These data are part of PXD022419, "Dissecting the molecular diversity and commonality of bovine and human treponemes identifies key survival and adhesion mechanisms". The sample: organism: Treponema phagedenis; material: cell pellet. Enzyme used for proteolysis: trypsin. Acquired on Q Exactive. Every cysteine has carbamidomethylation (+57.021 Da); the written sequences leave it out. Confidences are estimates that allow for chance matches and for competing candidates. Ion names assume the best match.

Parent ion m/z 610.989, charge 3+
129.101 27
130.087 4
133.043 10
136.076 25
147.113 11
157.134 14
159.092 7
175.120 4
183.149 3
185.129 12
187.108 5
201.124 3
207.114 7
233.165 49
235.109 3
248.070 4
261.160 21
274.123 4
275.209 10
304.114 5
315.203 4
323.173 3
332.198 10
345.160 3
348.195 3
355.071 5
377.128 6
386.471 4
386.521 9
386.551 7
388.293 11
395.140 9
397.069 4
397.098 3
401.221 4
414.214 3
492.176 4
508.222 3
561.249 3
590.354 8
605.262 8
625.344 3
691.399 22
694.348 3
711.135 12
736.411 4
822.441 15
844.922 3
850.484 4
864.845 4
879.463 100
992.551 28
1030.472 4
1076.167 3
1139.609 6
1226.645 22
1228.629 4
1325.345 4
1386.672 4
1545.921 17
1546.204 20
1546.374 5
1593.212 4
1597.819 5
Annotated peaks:
| m/z | ion |
|---|---|
| 147.113 | y1+ |
| 275.209 | y2+ |
| 388.293 | y3+ |
| 590.354 | y5+ |
| 691.399 | y6+ |
| 822.441 | y7+ |
| 879.463 | y8+ |
| 992.551 | y9+ |
| 1139.609 | y10+ |
| 1226.645 | y11+ |
| 1386.672 | y12+ |
| 261.160 | b2+ |
| 332.198 | b3+ |
| 130.087 | y1-NH3+ |
| 233.165 | a2+ |
| 157.134 | int(LA-CO) |
| 185.129 | int(LA) |
| 207.114 | int(SF-CO) |
| 235.109 | int(SF) |
| 248.070 | int(CS) |
| 274.123 | int(LC) |
| 304.114 | int(TSD) |
| 345.160 | int(ALC) |
| 348.195 | int(SFI) |
| 377.128 | int(CSF-H2O) |
| 395.140 | int(CSF) |
| 508.222 | int(LCSF) |
| 133.043 | imm C(cam) |
Shortlist:
1) FLALCSFIGMTSDLKK (99%)
Share of listed intensity explained: 63%
Cleavages seen: 13 of 15
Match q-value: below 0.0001
Protein match: Ion-translocating oxidoreductase complex subunit A (rsxA, A0A0B7GW40)
Measured neutral mass: 1829.945 Da
Order not fixed by the main ion series: F1-L2, S12-D13